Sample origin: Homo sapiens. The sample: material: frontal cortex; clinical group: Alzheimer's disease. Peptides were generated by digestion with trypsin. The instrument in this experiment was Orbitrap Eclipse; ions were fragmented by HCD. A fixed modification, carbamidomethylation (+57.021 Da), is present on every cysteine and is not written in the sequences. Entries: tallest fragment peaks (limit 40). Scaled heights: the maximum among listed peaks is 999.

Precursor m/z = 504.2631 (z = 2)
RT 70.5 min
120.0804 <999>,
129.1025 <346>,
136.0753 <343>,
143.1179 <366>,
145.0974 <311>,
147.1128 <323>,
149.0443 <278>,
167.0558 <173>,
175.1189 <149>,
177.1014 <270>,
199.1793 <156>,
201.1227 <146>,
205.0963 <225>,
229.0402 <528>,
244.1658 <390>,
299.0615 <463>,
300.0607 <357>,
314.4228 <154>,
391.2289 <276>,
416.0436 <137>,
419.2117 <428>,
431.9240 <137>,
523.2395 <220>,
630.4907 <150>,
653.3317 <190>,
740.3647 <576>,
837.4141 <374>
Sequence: AVPSFDFPK
Confidence: secure
Close rivals: nothing close
Modifications: none | Error: -0.7 ppm | Explained intensity: 47% | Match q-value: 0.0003 | Taxon: Homo sapiens
Marked peaks: 120.0804 F immonium, 740.3647 y6, 419.2117 y7(2+), 244.1658 y2, 837.4141 y7, 143.1179 a2, 129.1025 y1-H2O, 147.1128 y1, 653.3317 y5